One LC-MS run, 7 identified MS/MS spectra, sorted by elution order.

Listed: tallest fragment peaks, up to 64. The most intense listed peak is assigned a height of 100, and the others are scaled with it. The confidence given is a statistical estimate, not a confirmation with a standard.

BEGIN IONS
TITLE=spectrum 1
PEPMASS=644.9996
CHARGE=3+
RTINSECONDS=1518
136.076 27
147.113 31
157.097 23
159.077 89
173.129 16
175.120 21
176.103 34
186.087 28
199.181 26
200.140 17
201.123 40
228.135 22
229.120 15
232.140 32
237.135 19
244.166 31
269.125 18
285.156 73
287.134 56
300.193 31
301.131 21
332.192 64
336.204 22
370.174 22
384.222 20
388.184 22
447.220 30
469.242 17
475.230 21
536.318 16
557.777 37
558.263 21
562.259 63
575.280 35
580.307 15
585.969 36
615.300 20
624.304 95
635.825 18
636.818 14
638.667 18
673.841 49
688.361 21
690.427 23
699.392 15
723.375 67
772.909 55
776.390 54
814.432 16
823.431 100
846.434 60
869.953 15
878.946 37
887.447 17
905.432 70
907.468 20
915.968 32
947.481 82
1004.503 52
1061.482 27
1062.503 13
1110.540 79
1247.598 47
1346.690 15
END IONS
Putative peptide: TGQTVVVHYTGTLQDGQK selected as M+1 - 0.99
Assigned peaks: {"147.113": "y1", "332.192": "y3", "447.220": "y4", "575.280": "y5", "688.361": "y6", "846.434": "y8", "947.481": "y9", "1110.540": "y10", "1247.598": "y11", "624.304": "y11++", "673.841": "y12++", "723.375": "y13++", "772.909": "y14++", "823.431": "y15++", "915.968": "y17++", "159.077": "b2", "287.134": "b3", "388.184": "b4", "615.300": "y11-H2O++", "814.432": "y15-H2O++", "878.946": "y16-NH3++", "907.468": "y17-NH3++", "269.125": "b3-H2O", "370.174": "b4-H2O", "469.242": "b5-H2O", "638.667": "prec-H2O+++", "173.129": "int. TV-CO", "186.087": "int. GQ", "201.123": "int. TV", "237.135": "int. VH", "300.193": "int. TVV", "301.131": "int. HY", "336.204": "int. VVH", "136.076": "imm. Y"}

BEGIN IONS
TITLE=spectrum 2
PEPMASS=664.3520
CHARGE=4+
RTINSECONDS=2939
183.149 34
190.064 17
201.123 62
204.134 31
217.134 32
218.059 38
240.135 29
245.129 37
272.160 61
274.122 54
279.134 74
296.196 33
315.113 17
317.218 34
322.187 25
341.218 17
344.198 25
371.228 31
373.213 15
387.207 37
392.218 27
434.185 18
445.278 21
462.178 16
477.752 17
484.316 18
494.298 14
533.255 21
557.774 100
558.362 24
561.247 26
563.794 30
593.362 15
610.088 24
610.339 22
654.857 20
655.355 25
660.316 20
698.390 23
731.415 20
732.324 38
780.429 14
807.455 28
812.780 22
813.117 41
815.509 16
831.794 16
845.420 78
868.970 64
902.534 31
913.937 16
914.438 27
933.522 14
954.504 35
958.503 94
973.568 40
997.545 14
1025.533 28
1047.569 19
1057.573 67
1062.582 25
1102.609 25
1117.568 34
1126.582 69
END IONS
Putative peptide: C[+57.0215]GPFVVEKPMVIGHEASGTVIQLGK selected as M+1 - 0.99
Assigned peaks: {"204.134": "y2", "317.218": "y3", "445.278": "y4", "558.362": "y5", "815.509": "y8", "902.534": "y9", "973.568": "y10", "1102.609": "y11", "868.970": "y17++", "997.545": "y19++", "698.390": "y20+++", "731.415": "y21+++", "780.429": "y22+++", "812.780": "y23+++", "831.794": "y24+++", "218.059": "b2", "315.113": "b3", "462.178": "b4", "561.247": "b5", "660.316": "b6", "371.228": "y7-NH3++", "190.064": "a2", "434.185": "a4", "533.255": "a5", "341.218": "int. VIQ", "344.198": "int. PFV", "813.117": "y23+++ M+1"}

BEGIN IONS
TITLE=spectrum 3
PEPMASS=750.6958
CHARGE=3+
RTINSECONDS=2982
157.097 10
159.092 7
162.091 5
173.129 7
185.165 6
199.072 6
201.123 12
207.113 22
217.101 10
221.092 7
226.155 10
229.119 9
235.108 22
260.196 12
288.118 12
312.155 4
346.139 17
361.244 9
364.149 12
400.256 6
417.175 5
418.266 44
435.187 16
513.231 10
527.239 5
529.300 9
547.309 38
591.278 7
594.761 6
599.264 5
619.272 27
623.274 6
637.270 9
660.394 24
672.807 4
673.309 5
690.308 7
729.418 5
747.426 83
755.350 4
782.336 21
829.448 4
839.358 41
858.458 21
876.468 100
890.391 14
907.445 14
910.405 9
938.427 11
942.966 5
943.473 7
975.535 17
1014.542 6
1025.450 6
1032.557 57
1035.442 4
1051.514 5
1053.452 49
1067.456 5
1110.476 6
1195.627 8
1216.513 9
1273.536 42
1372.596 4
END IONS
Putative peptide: FSEAPKDDYYGVESLEGTLK selected as M+2 - 0.99
Assigned peaks: {"260.196": "y2", "361.244": "y3", "418.266": "y4", "547.309": "y5", "660.394": "y6", "747.426": "y7", "876.468": "y8", "975.535": "y9", "1032.557": "y10", "1195.627": "y11", "907.445": "y16++", "942.966": "y17++", "235.108": "b2", "364.149": "b3", "435.187": "b4", "890.391": "b8", "1053.452": "b9", "1216.513": "b10", "1273.536": "b11", "637.270": "b11++", "1372.596": "b12", "400.256": "y4-H2O", "201.123": "y4-NH3++", "529.300": "y5-H2O", "729.418": "y7-H2O", "858.458": "y8-H2O", "1014.542": "y10-H2O", "346.139": "b3-H2O", "417.175": "b4-H2O", "1035.442": "b9-H2O", "207.113": "a2", "157.097": "int. GV", "221.092": "int. YG", "226.155": "int. PK", "229.119": "int. VE", "288.118": "int. SEA", "619.272": "int. PKDDY", "782.336": "int. PKDDYY", "943.473": "y17++ M+1"}

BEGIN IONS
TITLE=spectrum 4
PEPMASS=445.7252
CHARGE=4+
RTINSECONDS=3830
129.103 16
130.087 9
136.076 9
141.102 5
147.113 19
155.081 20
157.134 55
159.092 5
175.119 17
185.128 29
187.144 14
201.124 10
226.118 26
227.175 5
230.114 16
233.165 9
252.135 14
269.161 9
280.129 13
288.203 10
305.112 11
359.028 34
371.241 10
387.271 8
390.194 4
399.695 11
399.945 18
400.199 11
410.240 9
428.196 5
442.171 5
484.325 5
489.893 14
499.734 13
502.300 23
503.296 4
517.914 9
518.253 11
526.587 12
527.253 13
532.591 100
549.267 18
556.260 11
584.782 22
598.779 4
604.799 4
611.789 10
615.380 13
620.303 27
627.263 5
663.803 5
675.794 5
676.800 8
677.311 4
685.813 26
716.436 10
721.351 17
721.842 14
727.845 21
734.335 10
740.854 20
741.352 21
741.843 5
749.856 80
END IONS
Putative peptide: LAPGAMAAVGLTWEQVK plus a calcium ion in place of two protons (+37.947 Da), site not determined - 0.90
Assigned peaks: {"147.113": "y1", "499.734": "y8++", "549.267": "y9++", "584.782": "y10++", "620.303": "y11++", "721.351": "y13++", "749.856": "y14++", "399.695": "y15++++", "185.128": "b2", "410.240": "b5", "129.103": "y1-H2O", "130.087": "y1-NH3", "611.789": "y11-NH3++", "677.311": "y12-NH3++", "740.854": "y14-H2O++", "741.352": "y14-NH3++", "157.134": "a2", "226.118": "int. APG", "428.196": "int. PGAMA", "159.092": "imm. W", "399.945": "y15++++ M+1", "400.199": "y15++++ M+2"}

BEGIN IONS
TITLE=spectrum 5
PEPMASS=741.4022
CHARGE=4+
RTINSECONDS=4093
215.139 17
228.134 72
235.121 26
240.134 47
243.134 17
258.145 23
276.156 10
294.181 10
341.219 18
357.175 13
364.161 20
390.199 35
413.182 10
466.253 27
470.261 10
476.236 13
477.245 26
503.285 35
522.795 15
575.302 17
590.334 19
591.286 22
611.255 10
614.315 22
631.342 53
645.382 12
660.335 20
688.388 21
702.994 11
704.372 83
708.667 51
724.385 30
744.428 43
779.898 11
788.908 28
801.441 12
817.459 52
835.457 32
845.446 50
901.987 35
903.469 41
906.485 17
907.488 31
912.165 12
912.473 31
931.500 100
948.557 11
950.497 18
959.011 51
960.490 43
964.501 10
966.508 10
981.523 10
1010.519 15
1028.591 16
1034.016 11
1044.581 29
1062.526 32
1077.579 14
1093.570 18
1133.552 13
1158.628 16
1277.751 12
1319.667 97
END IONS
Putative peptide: NIPHEIININLIEKPEWYIQINEK selected as M+2 - 0.99
Assigned peaks: {"276.156": "y2", "390.199": "y3", "503.285": "y4", "631.342": "y5", "744.428": "y6", "907.488": "y7", "1093.570": "y8", "1319.667": "y10", "660.335": "y10++", "724.385": "y11++", "788.908": "y12++", "845.446": "y13++", "901.987": "y14++", "959.011": "y15++", "228.134": "b2", "591.286": "b5", "704.372": "b6", "817.459": "b7", "931.500": "b8", "466.253": "b8++", "1044.581": "b9", "522.795": "b9++", "1158.628": "b10", "258.145": "y2-H2O", "614.315": "y5-NH3", "779.898": "y12-H2O++", "950.497": "y15-NH3++", "215.139": "int. EI-CO", "235.121": "int. PH", "243.134": "int. EI", "341.219": "int. IIN", "357.175": "int. INE", "364.161": "int. PHE", "413.182": "int. PEW", "470.261": "int. EIIN", "477.245": "int. IPHE", "590.334": "int. PHEII"}

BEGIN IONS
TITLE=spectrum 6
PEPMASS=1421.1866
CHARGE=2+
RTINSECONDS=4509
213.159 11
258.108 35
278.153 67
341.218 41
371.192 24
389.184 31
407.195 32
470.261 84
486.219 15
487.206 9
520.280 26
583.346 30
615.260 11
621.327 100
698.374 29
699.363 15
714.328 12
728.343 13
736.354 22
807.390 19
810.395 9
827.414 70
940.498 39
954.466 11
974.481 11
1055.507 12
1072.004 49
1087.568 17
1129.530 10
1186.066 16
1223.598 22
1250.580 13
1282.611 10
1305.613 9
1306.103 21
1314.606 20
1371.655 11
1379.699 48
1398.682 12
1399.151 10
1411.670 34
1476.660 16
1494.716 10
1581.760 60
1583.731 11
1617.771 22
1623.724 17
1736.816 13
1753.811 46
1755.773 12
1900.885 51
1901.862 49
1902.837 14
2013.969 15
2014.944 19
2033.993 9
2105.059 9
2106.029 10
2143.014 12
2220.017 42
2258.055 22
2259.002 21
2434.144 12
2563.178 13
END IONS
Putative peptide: VIQEIDEIFGDSDRPATFADTLEMK selected as M+1 - 0.99
Assigned peaks: {"278.153": "y2", "407.195": "y3", "520.280": "y4", "621.327": "y5", "736.354": "y6", "807.390": "y7", "954.466": "y8", "1055.507": "y9", "1223.598": "y11", "1379.699": "y12", "1494.716": "y13", "1581.760": "y14", "1753.811": "y16", "1900.885": "y17", "2013.969": "y18", "2143.014": "y19", "1072.004": "y19++", "2258.055": "y20", "1129.530": "y20++", "1186.066": "y21++", "1250.580": "y22++", "1314.606": "y23++", "213.159": "b2", "341.218": "b3", "470.261": "b4", "583.346": "b5", "698.374": "b6", "827.414": "b7", "940.498": "b8", "1087.568": "b9", "1617.771": "b14", "2033.993": "b18", "2220.017": "b20", "2434.144": "b22", "389.184": "y3-H2O", "1305.613": "y23-H2O++", "1306.103": "y23-NH3++", "810.395": "b7-NH3", "1411.670": "prec-H2O++", "258.108": "int. QE", "371.192": "int. IQE", "486.219": "int. QEID", "487.206": "int. EIDE"}

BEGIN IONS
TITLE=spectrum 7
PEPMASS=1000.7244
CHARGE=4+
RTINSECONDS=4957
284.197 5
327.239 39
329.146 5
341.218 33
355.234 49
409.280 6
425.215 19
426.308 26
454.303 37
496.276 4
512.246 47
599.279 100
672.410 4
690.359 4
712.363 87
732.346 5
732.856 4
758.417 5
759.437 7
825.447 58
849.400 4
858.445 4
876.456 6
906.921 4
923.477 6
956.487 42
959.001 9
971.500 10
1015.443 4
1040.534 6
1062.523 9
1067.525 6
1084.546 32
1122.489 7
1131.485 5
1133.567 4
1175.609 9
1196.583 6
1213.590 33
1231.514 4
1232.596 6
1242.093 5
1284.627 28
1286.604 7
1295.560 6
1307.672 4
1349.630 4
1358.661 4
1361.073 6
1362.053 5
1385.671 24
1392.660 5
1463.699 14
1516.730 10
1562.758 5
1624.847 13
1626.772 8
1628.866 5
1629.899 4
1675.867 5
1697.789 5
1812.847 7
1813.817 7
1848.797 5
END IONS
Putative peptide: ALGIVPDGIIGHSVGELGC[+57.0215]AYADGC[+57.0215]MTAEQMILSSYSR selected as M+1 - 0.99
Assigned peaks: {"425.215": "y3", "512.246": "y4", "599.279": "y5", "712.363": "y6", "825.447": "y7", "956.487": "y8", "1084.546": "y9", "1213.590": "y10", "1284.627": "y11", "1385.671": "y12", "1848.797": "y16", "355.234": "b4", "454.303": "b5", "758.417": "b16++", "923.477": "b19++", "959.001": "b20++", "1040.534": "b21++", "1133.567": "b23++", "1242.093": "b25++", "1067.525": "y9-NH3", "1813.817": "y34-H2O++", "327.239": "a4", "426.308": "a5", "284.197": "int. LGI", "329.146": "int. AEQ", "341.218": "int. GIIG", "496.276": "int. PDGII"}

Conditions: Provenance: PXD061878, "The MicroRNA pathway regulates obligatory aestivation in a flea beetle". The biological material was derived from Psylliodes chrysocephalus. Sample conditions: material: whole body, adult females (pool of 4). Digestion of the proteins employed trypsin. Precursors were fragmented using HCD; instrument: Q Exactive.